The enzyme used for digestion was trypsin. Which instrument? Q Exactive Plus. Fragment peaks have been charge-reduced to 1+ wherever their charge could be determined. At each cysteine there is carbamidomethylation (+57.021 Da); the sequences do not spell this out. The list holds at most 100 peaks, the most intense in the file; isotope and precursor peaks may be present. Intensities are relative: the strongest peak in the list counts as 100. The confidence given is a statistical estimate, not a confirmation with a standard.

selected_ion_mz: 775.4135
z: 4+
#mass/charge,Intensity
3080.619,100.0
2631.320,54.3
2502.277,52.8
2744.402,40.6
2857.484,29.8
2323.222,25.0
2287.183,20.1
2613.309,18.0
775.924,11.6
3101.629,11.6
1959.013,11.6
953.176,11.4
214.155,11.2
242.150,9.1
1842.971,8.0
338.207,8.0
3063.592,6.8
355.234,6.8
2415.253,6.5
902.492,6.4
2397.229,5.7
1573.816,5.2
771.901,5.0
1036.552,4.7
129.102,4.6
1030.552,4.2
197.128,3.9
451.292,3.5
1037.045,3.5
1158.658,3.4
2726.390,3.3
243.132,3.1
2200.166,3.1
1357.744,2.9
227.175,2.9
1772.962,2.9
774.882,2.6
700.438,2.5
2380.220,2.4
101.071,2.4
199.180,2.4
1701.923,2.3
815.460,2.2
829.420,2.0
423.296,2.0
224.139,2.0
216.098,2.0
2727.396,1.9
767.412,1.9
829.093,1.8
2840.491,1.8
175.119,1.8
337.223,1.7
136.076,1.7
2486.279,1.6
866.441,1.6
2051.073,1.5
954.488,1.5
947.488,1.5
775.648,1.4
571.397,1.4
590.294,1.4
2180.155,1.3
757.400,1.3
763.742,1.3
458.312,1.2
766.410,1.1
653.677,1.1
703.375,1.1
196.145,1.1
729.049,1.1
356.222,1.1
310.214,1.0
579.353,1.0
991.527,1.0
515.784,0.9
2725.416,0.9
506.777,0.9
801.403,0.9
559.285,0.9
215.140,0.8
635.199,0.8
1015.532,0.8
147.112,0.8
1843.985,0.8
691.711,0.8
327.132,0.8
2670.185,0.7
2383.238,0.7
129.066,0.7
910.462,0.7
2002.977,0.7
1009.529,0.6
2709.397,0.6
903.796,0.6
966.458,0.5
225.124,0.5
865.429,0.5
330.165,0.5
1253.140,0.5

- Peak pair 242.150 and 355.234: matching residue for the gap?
  Delta = 113.084; match: leucine or isoleucine (L/I) (residue mass 113.084).

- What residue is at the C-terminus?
  The residue is arginine (R).

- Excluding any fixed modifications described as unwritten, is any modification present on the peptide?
  No.

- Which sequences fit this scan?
  QLLLESQSQLDAAKSEAQKQSDELALVR 99%

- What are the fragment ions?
    101.071 a1+
  175.119 y1+
  199.180 internal LL-CO
  214.155 a2+
  215.140 internal LE-CO
  216.098 internal SQ
  224.139 b2-H2O+
  225.124 b2-NH3+
  227.175 internal LL
  242.150 b2+
  243.132 internal LE
  330.165 internal LES
  337.223 b3-H2O+
  338.207 b3-NH3+
  355.234 b3+
  451.292 b4-NH3+
  458.312 y4+
  506.777 y9-H2O++
  515.784 y9++
  571.397 y5+
  579.353 b5-H2O+
  653.677 y18+++
  700.438 y6+
  815.460 y7+
  902.492 y8+
  953.176 y26+++
  1009.529 b9-H2O+
  1030.552 y9+
  1036.552 y19++
  1037.045 y19++ isotope
  1158.658 y10+
  1357.744 y12+
  1573.816 y14+
  1701.923 y15+
  1772.962 y16+
  1959.013 y18+
  2051.073 b19-H2O+
  2200.166 y20+
  2287.183 y21+
  2397.229 y22-H2O+
  2415.253 y22+
  2502.277 y23+
  2613.309 y24-H2O+
  2631.320 y24+
  2726.390 y25-H2O+
  2727.396 y25-H2O+ isotope
  2744.402 y25+
  2857.484 y26+

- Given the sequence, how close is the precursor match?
  Taking 775.4137 as the calculated m/z, the error equals -0.2 ppm.

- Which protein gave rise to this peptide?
  Ribosome-binding protein 1 (RRBP1, Q9P2E9), residues 1228 to 1255.